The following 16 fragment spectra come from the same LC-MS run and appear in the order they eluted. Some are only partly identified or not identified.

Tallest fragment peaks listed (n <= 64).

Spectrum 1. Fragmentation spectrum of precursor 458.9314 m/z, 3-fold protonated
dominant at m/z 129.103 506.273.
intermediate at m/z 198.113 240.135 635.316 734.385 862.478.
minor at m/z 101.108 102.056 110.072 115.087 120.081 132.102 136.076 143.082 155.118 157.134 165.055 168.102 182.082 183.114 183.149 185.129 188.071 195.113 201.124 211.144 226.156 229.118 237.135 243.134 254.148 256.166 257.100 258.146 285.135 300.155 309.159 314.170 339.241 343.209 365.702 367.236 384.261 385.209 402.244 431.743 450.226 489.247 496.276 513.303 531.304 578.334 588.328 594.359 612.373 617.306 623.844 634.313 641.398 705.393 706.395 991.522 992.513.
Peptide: KAALEKVEPRAY (99%)
PTMs: none
Formula: C62H103N17O18
Mass error: +4.1 ppm
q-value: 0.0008
Matched peaks:
* 182.082 = y1
* 506.273 = y4
* 635.316 = y5
* 734.385 = y6
* 862.478 = y7
* 431.743 = y7++
* 991.522 = y8
* 588.328 = y10++
* 623.844 = y11++
* 384.261 = b4
* 513.303 = b5
* 641.398 = b6
* 489.247 = y4-NH3
* 617.306 = y5-H2O
* 309.159 = y5-H2O++
* 183.114 = b2-NH3
* 254.148 = b3-NH3
* 367.236 = b4-NH3
* 496.276 = b5-NH3
* 101.108 = a1
* 115.087 = int AA-CO
* 143.082 = int AA
* 157.134 = int AL-CO
* 185.129 = int AL
* 201.124 = int VE-CO
* 229.118 = int VE
* 240.135 = int EK-H2O
* 243.134 = int LE
* 256.166 = int AAL
* 258.146 = int EK
* 314.170 = int ALE
* 385.209 = int AALE
* 102.056 = imm(E)
* 136.076 = imm(Y)

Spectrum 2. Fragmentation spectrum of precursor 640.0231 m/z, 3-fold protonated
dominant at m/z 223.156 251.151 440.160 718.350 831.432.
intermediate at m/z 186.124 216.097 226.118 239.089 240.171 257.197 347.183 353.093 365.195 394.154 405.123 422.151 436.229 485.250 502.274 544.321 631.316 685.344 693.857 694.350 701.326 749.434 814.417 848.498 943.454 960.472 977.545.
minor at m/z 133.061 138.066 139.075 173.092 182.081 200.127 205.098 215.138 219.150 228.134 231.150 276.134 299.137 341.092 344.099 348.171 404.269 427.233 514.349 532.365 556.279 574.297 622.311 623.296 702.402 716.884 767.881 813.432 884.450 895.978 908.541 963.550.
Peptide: KKKFPSNKELSEARAAN (99%)
PTMs: none
Formula: C83H140N26O26
Mass error: +2.2 ppm
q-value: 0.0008
Matched peaks:
* 133.061 = y1
* 502.274 = y5
* 631.316 = y6
* 718.350 = y7
* 831.432 = y8
* 960.472 = y9
* 693.857 = y13++
* 257.197 = b2
* 532.365 = b4
* 544.321 = b9++
* 485.250 = y5-NH3
* 701.326 = y7-NH3
* 943.454 = y9-NH3
* 685.344 = y13-NH3++
* 240.171 = b2-NH3
* 514.349 = b4-H2O
* 299.137 = int PSN
* 404.269 = int KKF
* 427.233 = int PSNK

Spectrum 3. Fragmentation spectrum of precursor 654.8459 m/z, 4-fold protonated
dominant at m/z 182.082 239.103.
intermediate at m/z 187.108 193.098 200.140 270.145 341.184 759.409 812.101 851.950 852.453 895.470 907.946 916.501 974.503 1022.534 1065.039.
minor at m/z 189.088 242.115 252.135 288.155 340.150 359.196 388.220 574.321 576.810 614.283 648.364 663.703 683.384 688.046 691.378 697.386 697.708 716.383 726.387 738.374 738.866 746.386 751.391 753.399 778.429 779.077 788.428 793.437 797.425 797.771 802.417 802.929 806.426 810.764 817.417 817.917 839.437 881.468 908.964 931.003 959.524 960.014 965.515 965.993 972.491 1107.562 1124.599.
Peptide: VSTAKSVKGHETRPDGRAIAVDTGY via the M+1 peak (99%)
PTMs: none
Formula: C111H183N35O38
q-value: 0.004
Matched peaks:
* 182.082 = y1
* 239.103 = y2
* 340.150 = y3
* 738.374 = y7
* 965.515 = y9
* 1022.534 = y10
* 746.386 = y14++
* 907.946 = y17++
* 1065.039 = y20++
* 839.437 = y24+++
* 187.108 = b2
* 288.155 = b3
* 359.196 = b4
* 574.321 = b6
* 1124.599 = b11
* 691.378 = b13++
* 797.425 = b15++
* 688.046 = b20+++
* 759.409 = b22+++
* 812.101 = b24+++
* 270.145 = b3-H2O
* 341.184 = b4-H2O
* 1107.562 = b11-NH3
* 788.428 = b15-H2O++
* 817.417 = b16-NH3++
* 895.470 = b17-NH3++
* 931.003 = b18-NH3++
* 189.088 = int ST
* 200.140 = int AK
* 388.220 = int STAK
* 817.917 = b16-NH3++ isotope

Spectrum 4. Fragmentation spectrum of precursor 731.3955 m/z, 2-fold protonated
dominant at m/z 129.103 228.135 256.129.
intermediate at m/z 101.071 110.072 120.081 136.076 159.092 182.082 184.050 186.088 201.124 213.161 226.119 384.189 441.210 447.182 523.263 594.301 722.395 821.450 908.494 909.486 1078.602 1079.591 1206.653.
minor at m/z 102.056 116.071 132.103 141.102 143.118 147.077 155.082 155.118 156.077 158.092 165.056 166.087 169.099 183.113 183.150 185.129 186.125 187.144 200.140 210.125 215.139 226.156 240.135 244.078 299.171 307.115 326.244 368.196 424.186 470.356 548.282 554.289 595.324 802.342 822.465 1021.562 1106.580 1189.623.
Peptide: [+27.9949]-AGVQGLSVKAGRQY (85%); else something else (15%)
PTMs: formylation on the N-terminus
Formula: C63H104N20O20
Mass error: +2.0 ppm
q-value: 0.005
Matched peaks:
* 182.082 = y1
* 523.263 = y4
* 594.301 = y5
* 722.395 = y6
* 908.494 = y8
* 1078.602 = y10
* 1206.653 = y11
* 256.129 = b3
* 384.189 = b4
* 441.210 = b5
* 554.289 = b6
* 1189.623 = y11-NH3
* 595.324 = y11-NH3++
* 424.186 = b5-NH3
* 228.135 = a3
* 158.092 = int QG-CO
* 183.113 = int LS-H2O
* 186.088 = int QG
* 200.140 = int KA
* 201.124 = int LS
* 299.171 = int QGL
* 101.071 = imm(Q)
* 136.076 = imm(Y)

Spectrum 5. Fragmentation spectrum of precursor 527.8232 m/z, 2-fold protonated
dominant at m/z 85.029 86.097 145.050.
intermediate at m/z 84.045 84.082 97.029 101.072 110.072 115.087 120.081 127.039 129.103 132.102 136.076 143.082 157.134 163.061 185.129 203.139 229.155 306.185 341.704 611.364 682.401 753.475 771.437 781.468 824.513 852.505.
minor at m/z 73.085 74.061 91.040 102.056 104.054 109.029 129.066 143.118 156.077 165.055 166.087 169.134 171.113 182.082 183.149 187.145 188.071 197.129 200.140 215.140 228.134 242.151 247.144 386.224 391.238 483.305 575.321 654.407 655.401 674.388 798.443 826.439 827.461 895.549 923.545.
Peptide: RLGGVQAVAAL (99%)
PTMs: none
Formula: C46H83N15O13
Mass error: +2.2 ppm
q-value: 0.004
Matched peaks:
* 132.102 = y1
* 203.139 = y2
* 483.305 = b5
* 611.364 = b6
* 306.185 = b6++
* 682.401 = b7
* 341.704 = b7++
* 781.468 = b8
* 391.238 = b8++
* 852.505 = b9
* 923.545 = b10
* 185.129 = y2-H2O
* 654.407 = a7
* 753.475 = a8
* 824.513 = a9
* 895.549 = a10
* 228.134 = int LGG
* 242.151 = int AVA
* 84.045 = imm(Q-NH3)
* 86.097 = imm(L/I)
* 101.072 = imm(Q)

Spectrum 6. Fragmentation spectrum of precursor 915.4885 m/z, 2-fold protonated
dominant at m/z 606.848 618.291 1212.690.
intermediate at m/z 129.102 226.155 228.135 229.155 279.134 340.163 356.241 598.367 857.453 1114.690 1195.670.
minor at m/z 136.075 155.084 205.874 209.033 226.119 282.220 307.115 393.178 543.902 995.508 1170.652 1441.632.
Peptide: AKRIEVRFPDPGANPY (90%)
PTMs: none
Formula: C83H128N24O23
Mass error: +2.2 ppm
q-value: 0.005
Matched peaks:
* 279.134 = y2
* 393.178 = y3
* 618.291 = y6
* 356.241 = b3
* 598.367 = b5
* 1212.690 = b10
* 606.848 = b10++
* 1195.670 = b10-NH3
* 155.084 = int PG
* 226.119 = int PGA
* 340.163 = int PGAN
* 136.075 = imm(Y)

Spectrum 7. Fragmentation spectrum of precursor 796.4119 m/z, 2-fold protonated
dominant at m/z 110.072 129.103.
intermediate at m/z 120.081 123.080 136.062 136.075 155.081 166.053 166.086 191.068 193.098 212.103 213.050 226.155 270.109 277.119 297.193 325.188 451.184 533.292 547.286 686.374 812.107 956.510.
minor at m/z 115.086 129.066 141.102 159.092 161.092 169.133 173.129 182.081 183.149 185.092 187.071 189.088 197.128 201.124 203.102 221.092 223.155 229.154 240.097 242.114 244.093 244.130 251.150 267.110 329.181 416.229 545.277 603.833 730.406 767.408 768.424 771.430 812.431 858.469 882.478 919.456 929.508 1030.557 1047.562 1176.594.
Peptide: GYPGGLKTTTAEHLF (75%); else something else (25%)
Matched peaks:
* 166.086 = y1
* 416.229 = y3
* 919.456 = y8
* 686.374 = y13++
* 221.092 = b2
* 545.277 = b6
* 1047.562 = b11
* 1176.594 = b12
* 193.098 = a2
* 212.103 = int PGG
* 325.188 = int PGGL
* 110.072 = imm(H)
* 120.081 = imm(F)
* 136.075 = imm(Y)

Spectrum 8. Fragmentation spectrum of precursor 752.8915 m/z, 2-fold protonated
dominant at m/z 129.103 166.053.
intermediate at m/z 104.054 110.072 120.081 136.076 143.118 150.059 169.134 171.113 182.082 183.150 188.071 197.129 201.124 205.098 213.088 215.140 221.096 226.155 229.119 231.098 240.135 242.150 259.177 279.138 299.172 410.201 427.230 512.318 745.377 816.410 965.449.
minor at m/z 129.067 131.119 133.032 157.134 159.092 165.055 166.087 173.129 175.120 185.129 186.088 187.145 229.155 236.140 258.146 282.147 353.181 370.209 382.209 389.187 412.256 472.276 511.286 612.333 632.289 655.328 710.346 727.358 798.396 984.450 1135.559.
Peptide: AGLQGISGEKETLAM (99%)
PTMs: none
Formula: C63H109N17O23S
Mass error: +5.4 ppm
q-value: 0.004
Matched peaks:
* 150.059 = y1
* 221.096 = y2
* 1135.559 = y11
* 129.067 = b2
* 242.150 = b3
* 370.209 = b4
* 427.230 = b5
* 353.181 = b4-NH3
* 410.201 = b5-NH3
* 104.054 = imm(M)

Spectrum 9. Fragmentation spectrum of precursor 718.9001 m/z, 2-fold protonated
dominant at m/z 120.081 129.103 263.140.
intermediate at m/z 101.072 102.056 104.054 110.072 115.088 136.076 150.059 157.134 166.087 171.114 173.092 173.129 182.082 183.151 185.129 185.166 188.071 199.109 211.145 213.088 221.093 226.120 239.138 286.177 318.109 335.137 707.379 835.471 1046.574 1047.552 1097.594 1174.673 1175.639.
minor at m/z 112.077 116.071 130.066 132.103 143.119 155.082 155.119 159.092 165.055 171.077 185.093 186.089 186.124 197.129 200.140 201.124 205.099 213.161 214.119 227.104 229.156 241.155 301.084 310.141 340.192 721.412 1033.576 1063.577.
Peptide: [+27.9949]-IPTPQRPIDKPF (80%); else something else (20%)
Matched peaks:
* 166.087 = y1
* 263.140 = y2
* 1097.594 = y9
* 239.138 = b2
* 340.192 = b3
* 721.412 = b6
* 1046.574 = b9
* 1174.673 = b10
* 211.145 = a2
* 101.072 = imm(Q)
* 120.081 = imm(F)

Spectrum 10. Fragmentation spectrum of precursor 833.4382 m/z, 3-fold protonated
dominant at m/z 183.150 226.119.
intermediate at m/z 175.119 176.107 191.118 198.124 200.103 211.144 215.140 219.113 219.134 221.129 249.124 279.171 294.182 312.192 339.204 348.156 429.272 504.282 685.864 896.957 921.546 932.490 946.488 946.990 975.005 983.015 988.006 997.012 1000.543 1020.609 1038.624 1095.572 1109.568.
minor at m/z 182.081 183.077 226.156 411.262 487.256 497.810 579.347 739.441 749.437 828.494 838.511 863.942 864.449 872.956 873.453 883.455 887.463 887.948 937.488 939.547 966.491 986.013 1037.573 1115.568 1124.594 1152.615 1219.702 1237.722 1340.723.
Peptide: FTPAIQGVRREDYATSVTPQLF via the M+2 peak (90%)
PTMs: none
Formula: C113H174N30O34
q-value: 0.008
Matched peaks:
* 279.171 = y2
* 504.282 = y4
* 1124.594 = y20++
* 249.124 = b2
* 685.864 = b12++
* 896.957 = b16++
* 946.488 = b17++
* 997.012 = b18++
* 1109.568 = b20++
* 487.256 = y4-NH3
* 975.005 = y17-H2O++
* 887.948 = b16-H2O++
* 937.488 = b17-H2O++
* 988.006 = b18-H2O++
* 221.129 = a2
* 339.204 = int PQL
* 946.990 = b17++ isotope

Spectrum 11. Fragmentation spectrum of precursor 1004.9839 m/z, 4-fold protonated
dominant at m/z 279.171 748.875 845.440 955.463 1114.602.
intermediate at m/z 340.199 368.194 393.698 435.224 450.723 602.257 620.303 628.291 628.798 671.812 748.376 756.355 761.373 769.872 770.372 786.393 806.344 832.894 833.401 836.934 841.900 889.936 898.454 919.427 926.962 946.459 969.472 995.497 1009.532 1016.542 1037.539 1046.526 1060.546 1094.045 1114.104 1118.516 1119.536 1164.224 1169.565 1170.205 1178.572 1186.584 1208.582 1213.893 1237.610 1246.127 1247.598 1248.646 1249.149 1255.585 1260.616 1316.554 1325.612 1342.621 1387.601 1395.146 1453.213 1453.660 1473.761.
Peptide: FRNSEGDLAQHSPVGSLGGPIAGAATNGQDGSRDADMVIF via the M+2 peak (80%); else FRNSEGDLAQHSPVGSLGGPIAGAATN[+0.9840]GQDGSRDADMVIF via the M+1 peak (10%)
The extra dalton could be deamidation or an isotope peak.
Matched peaks (best match):
* 279.171 = y2
* 806.344 = b7
* 919.427 = b8
* 1118.516 = b10
* 1255.585 = b11
* 628.291 = b11++
* 1342.621 = b12
* 671.812 = b12++
* 769.872 = b14++
* 841.900 = b16++
* 898.454 = b17++
* 926.962 = b18++
* 955.463 = b19++
* 1060.546 = b21++
* 1246.127 = b26++
* 1453.213 = b30++
* 1169.565 = b36+++
* 1325.612 = b12-NH3
* 761.373 = b14-NH3++
* 832.894 = b16-H2O++
* 833.401 = b16-NH3++
* 889.936 = b17-NH3++
* 946.459 = b19-H2O++
* 1186.584 = b25-H2O++
* 1237.610 = b26-NH3++
* 628.798 = b11++ isotope
* 770.372 = b14++ isotope

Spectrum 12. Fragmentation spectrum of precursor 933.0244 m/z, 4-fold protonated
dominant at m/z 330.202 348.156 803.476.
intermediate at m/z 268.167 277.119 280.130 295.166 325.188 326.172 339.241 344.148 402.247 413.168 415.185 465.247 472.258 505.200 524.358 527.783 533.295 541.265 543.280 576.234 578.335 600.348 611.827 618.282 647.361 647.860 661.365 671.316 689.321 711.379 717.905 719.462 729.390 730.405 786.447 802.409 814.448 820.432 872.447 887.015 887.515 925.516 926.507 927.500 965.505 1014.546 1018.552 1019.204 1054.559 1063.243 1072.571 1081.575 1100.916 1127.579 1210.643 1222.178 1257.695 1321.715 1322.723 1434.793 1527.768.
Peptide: KSGQAKEPVEPAVLPKLPKSVEEAMKADEVIVTPL via the M+1 peak (90%)
PTMs: none
Formula: C167H283N41O52S
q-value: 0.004
Matched peaks:
* 330.202 = y3
* 472.258 = b5
* 600.348 = b6
* 729.390 = b7
* 925.516 = b9
* 1054.559 = b10
* 527.783 = b10++
* 611.827 = b12++
* 1321.715 = b13
* 661.365 = b13++
* 1434.793 = b14
* 717.905 = b14++
* 887.015 = b17++
* 1322.723 = b25++
* 1527.768 = y14-NH3
* 711.379 = b7-H2O
* 268.167 = int PAV
* 326.172 = int EPV
* 339.241 = int LPK
* 344.148 = int DEV
* 415.185 = int ADEV
* 887.515 = b17++ isotope

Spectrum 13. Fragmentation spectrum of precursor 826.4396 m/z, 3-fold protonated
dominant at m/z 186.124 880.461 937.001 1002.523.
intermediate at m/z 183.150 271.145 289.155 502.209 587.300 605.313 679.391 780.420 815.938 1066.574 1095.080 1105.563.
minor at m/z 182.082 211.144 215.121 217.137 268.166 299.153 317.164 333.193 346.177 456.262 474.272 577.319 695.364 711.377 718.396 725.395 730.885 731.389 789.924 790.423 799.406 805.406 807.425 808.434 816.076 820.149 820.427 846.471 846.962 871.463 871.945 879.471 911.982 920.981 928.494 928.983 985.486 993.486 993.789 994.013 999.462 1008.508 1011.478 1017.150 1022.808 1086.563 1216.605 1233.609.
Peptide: [+27.9949]-IFGKMIEAVARQPEAEGRVGKY (85%); else something else (15%)
PTMs: formylation on the N-terminus
Formula: C110H177N31O32S
Mass error: +2.9 ppm
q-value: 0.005
Matched peaks:
* 182.082 = y1
* 679.391 = y6
* 808.434 = y7
* 879.471 = y8
* 1008.508 = y9
* 1105.563 = y10
* 695.364 = y12++
* 730.885 = y13++
* 780.420 = y14++
* 815.938 = y15++
* 880.461 = y16++
* 937.001 = y17++
* 1002.523 = y18++
* 1066.574 = y19++
* 1095.080 = y20++
* 289.155 = b2
* 346.177 = b3
* 474.272 = b4
* 605.313 = b5
* 718.396 = b6
* 790.423 = y7-H2O
* 1216.605 = y11-NH3
* 807.425 = y15-NH3++
* 871.463 = y16-H2O++
* 871.945 = y16-NH3++
* 928.494 = y17-NH3++
* 994.013 = y18-NH3++
* 1086.563 = y20-NH3++
* 271.145 = b2-H2O
* 456.262 = b4-H2O
* 587.300 = b5-H2O
* 577.319 = a5
* 186.124 = int GK
* 317.164 = int GKM
* 333.193 = int FGK
* 731.389 = y13++ isotope

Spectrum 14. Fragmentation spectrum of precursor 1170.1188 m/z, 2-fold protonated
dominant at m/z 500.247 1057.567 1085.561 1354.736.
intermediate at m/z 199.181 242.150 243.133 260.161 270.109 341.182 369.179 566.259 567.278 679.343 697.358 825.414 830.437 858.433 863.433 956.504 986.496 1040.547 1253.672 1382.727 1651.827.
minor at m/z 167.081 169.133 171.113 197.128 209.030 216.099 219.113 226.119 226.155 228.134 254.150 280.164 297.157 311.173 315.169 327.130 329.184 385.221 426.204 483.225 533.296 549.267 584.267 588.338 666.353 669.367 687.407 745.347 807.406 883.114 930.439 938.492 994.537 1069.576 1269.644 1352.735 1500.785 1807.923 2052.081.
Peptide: RVEN[+0.9840]GSTIQVPSLPGDVGGTIQL via the M+1 peak (90%)
PTMs: deamidation on N4
Formula: C100H168N28O36
Matched peaks:
* 260.161 = y2
* 588.338 = y6
* 687.407 = y7
* 956.504 = y10
* 1069.576 = y11
* 1253.672 = y13
* 1352.735 = y14
* 385.221 = b3
* 500.247 = b4
* 745.347 = b7
* 858.433 = b8
* 986.496 = b9
* 1085.561 = b10
* 1269.644 = b12
* 1382.727 = b13
* 1651.827 = b16
* 1807.923 = b18
* 242.150 = y2-H2O
* 243.133 = y2-NH3
* 938.492 = y10-H2O
* 483.225 = b4-NH3
* 830.437 = a8
* 1057.567 = a10
* 1354.736 = a13
* 169.133 = int VP-CO
* 197.128 = int VP
* 216.099 = int GGT
* 228.134 = int QV
* 270.109 = int PGD
* 315.169 = int VGGT
* 329.184 = int GGTI
* 369.179 = int PGDV
* 567.278 = int PSLPGD

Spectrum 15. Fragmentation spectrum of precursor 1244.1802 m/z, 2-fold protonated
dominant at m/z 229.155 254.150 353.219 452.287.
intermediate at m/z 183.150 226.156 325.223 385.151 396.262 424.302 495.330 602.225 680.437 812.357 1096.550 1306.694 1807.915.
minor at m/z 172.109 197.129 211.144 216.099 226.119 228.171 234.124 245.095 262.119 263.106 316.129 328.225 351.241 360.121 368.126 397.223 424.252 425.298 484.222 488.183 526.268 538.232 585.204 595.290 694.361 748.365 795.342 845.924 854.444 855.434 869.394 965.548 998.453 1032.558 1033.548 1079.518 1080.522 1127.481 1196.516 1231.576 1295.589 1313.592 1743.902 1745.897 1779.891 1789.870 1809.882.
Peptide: VKGPIPM[+15.9949]DGANPIWESVPGVVVPL (90%)
PTMs: oxidation on M7
Formula: C115H183N27O32S
Mass error: +8.7 ppm
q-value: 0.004
Matched peaks:
* 229.155 = y2
* 328.225 = y3
* 680.437 = y7
* 228.171 = b2
* 495.330 = b5
* 854.444 = b8
* 1096.550 = b11
* 1306.694 = b13
* 1807.915 = b17
* 211.144 = b2-NH3
* 1032.558 = b11-CH4SO
* 1079.518 = b11-NH3
* 845.924 = b16-H2O++
* 1743.902 = b17-CH4SO
* 254.150 = int VPG
* 353.219 = int VPGV
* 360.121 = int PM[+15.9949]D
* 396.262 = int KGPI
* 397.223 = int PIW
* 452.287 = int PGVVV
* 488.183 = int PM[+15.9949]DGA
* 526.268 = int PIWE
* 602.225 = int PM[+15.9949]DGAN
* 1080.522 = b11-NH3 isotope

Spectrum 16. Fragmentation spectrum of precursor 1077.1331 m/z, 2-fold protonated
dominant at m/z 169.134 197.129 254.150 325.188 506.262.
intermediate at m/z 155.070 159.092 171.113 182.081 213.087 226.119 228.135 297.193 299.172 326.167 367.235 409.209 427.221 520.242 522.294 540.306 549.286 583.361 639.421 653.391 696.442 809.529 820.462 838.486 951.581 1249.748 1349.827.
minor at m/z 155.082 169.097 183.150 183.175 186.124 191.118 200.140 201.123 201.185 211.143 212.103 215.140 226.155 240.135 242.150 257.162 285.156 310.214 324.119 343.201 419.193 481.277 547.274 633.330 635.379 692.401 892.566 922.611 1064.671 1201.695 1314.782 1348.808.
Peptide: GIQPDLTILGKIIGGGLPVGAY via the M+1 peak (80%); else something else (20%)
Matched peaks:
* 182.081 = y1
* 409.209 = y4
* 506.262 = y5
* 1201.695 = y13
* 1314.782 = y14
* 171.113 = b2
* 299.172 = b3
* 1249.748 = b12
* 820.462 = b8-H2O
* 228.135 = int IGG
* 254.150 = int PVG
* 285.156 = int IGGG
* 310.214 = int LPV
* 325.188 = int GGLP
* 367.235 = int GLPV
* 427.221 = int PDLT
* 540.306 = int PDLTI
* 653.391 = int PDLTIL

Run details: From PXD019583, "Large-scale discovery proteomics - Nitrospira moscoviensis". Species: Nitrospira moscoviensis. Protein digestion was performed with chymotrypsin. These spectra were measured on Q Exactive.